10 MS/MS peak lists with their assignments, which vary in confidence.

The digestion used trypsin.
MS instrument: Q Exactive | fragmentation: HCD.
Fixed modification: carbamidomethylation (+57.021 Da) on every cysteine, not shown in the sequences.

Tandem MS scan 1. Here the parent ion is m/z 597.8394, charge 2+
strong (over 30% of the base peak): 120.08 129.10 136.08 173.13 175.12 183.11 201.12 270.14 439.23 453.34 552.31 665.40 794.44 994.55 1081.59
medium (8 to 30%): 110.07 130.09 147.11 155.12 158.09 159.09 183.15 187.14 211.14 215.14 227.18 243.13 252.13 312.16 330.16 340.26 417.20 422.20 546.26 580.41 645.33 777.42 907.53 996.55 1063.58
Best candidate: ISSLELLTYR
Est. probability: 99%
Fragment assignments: y1 (175.12); y3 (439.23); y4 (552.31); y5 (665.40); y6 (794.44); y7 (907.53); y8 (994.55); y9 (1081.59); b2 (201.12); y1-NH3 (158.09); y3-NH3 (422.20); y6-NH3 (777.42); y9-H2O (1063.58); b2-H2O (183.11); b3-H2O (270.14); a2 (173.13); int LT-CO (187.14); int LT (215.14); int LL (227.18); int LE (243.13); int SLE-H2O (312.16); int SLE (330.16); int SSLE (417.20); Y immonium (136.08)

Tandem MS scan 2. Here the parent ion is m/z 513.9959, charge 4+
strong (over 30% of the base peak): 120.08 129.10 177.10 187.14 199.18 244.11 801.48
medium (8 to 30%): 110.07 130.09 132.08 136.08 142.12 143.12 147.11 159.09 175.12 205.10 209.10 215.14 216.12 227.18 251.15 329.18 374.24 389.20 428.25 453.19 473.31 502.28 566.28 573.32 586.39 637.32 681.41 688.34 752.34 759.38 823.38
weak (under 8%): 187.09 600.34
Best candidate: TIGWIAHWNEM[+15.9949]HDEGIK
Est. probability: 60%
Close rivals: none of these - 40%
Fragment assignments: y1 (147.11); b2 (215.14); y1-H2O (129.10); y1-NH3 (130.09); y4-H2O (428.25); a2 (187.14); H immonium (110.07); W immonium (159.09)

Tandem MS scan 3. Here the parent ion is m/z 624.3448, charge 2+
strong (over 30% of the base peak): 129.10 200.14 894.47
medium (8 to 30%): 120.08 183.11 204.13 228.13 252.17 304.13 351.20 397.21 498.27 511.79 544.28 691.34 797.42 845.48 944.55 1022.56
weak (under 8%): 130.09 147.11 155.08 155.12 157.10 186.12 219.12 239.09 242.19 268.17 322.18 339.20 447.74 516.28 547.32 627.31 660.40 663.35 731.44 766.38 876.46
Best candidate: GVM[+15.9949]VNALSLATR
Est. probability: 99%
Fragment assignments: y5 (547.32); y6 (660.40); y7 (731.44); y8 (845.48); y9 (944.55); b2 (157.10); b3 (304.13); b4-CH4SO (339.20); a2 (129.10)

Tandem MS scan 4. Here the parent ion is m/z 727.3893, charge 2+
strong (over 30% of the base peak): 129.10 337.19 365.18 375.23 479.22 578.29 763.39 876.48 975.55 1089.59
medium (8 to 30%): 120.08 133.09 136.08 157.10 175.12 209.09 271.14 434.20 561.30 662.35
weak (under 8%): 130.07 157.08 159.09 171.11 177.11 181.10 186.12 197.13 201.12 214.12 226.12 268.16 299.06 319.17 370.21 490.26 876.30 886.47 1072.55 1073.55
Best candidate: [-17.0265]-QPGVNVITTADSIR
Est. probability: 99%
Fragment assignments: y1 (175.12); y3 (375.23); y4 (490.26); y5 (561.30); y6 (662.35); y7 (763.39); y8 (876.48); y9 (975.55); y10 (1089.59); b2 (209.09); b4 (365.18); b5 (479.22); b6 (578.29); a2 (181.10); a4 (337.19); int GV-CO (129.10); int GV (157.10); int VN-CO (186.12); int SI (201.12); int VN (214.12); int GVN (271.14); int GVNV (370.21)

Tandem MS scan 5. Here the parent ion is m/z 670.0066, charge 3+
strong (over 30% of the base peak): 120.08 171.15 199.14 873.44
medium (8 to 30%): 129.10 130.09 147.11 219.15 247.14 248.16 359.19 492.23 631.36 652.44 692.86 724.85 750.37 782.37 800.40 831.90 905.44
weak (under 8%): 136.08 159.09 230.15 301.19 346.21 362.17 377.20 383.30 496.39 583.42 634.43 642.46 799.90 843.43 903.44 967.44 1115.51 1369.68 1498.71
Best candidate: VVFVDLRPDTM[+15.9949]NIDETK
Est. probability: 99%
Fragment assignments: y1 (147.11); y2 (248.16); y3 (377.20); y4 (492.23); y8 (967.44); y12^2 (724.85); y13^2 (782.37); y14^2 (831.90); y15^2 (905.44); b2 (199.14); b3 (346.21); y1-H2O (129.10); y1-NH3 (130.09); y2-H2O (230.15); y3-H2O (359.19); y8-CH4SO (903.44); y12-CH4SO^2 (692.86); y13-CH4SO^2 (750.37); y14-CH4SO^2 (799.90); y15-CH4SO^2 (873.44); a2 (171.15); int VF-CO (219.15); int VF (247.14); int FVD (362.17); F immonium (120.08); y14-CH4SO^2 13C (800.40)

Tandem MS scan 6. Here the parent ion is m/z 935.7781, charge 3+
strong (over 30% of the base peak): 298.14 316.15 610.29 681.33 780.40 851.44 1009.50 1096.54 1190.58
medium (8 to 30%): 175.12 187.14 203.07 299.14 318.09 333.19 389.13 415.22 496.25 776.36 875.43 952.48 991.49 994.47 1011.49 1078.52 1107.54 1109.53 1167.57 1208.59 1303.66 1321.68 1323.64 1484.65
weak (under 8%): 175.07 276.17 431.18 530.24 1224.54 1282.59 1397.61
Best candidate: DSIVDVNHGGLTISDDASGTAVANYGTR
Est. probability: 99%
Fragment assignments: y1 (175.12); y2 (276.17); y3 (333.19); y4 (496.25); y5 (610.29); y6 (681.33); y7 (780.40); y8 (851.44); y9 (952.48); y10 (1009.50); y11 (1096.54); y12 (1167.57); y13 (1282.59); y15 (1484.65); b2 (203.07); b3 (316.15); b4 (415.22); b5 (530.24); b10 (994.47); b11 (1107.54); b12 (1208.59); b13 (1321.68); y10-H2O (991.49); y11-H2O (1078.52); b3-H2O (298.14); b12-H2O (1190.58); b13-H2O (1303.66); a2 (175.07); int SDD (318.09); int SDDA (389.13); int ISDD (431.18)

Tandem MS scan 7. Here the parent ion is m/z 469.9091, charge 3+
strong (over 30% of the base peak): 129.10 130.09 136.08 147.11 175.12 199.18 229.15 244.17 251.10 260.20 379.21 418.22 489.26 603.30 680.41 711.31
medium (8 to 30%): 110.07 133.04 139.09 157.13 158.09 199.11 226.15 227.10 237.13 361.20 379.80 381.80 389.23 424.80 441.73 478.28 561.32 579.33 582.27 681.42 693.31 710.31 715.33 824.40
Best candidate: IQHVTPENAGWR
Est. probability: 99%
Fragment assignments: y1 (175.12); y2 (361.20); y3 (418.22); y4 (489.26); y5 (603.30); b3 (379.21); b4 (478.28); b5 (579.33); y1-NH3 (158.09); b5-H2O (561.32); H immonium (110.07)

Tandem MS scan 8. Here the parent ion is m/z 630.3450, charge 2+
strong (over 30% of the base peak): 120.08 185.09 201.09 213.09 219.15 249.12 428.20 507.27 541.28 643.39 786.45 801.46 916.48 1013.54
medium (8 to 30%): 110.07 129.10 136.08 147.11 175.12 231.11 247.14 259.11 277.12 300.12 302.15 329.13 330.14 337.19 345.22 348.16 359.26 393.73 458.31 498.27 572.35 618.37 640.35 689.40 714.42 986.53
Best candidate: FVPDSAANLGIR
Est. probability: 99%
Fragment assignments: y1 (175.12); y3 (345.22); y4 (458.31); y5 (572.35); y6 (643.39); y7 (714.42); y8 (801.46); y9 (916.48); y10 (1013.54); y10^2 (507.27); b2 (247.14); y10-H2O^2 (498.27); a2 (219.15); int PD-CO (185.09); int PD (213.09); int PDS (300.12); F immonium (120.08)

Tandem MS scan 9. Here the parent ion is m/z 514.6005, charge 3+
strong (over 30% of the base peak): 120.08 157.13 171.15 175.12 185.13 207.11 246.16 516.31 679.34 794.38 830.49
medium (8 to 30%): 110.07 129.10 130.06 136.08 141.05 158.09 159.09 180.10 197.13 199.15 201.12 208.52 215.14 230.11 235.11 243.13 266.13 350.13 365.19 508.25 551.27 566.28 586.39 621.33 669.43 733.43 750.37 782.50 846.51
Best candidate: HQVWQIEIFDAR
Est. probability: 99%
Fragment assignments: y1 (175.12); y2 (246.16); y4 (508.25); y5 (621.33); y6 (750.37); b2 (266.13); b3 (365.19); b4 (551.27); y1-NH3 (158.09); H immonium (110.07); F immonium (120.08); W immonium (159.09)

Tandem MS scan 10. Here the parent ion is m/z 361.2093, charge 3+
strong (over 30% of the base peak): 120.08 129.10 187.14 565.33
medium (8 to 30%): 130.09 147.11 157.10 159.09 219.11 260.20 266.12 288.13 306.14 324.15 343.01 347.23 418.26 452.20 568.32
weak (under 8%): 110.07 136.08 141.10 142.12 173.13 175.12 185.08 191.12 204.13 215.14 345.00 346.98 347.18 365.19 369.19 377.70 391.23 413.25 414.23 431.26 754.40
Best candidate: ITLWHQVGK
Est. probability: 99%
Fragment assignments: y1 (147.11); y2 (204.13); y4 (431.26); y5 (568.32); y6 (754.40); y6^2 (377.70); b2 (215.14); y1-H2O (129.10); y1-NH3 (130.09); y4-H2O (413.25); y4-NH3 (414.23); y6-NH3^2 (369.19); a2 (187.14); int HQV (365.19); int WHQ (452.20); H immonium (110.07); W immonium (159.09)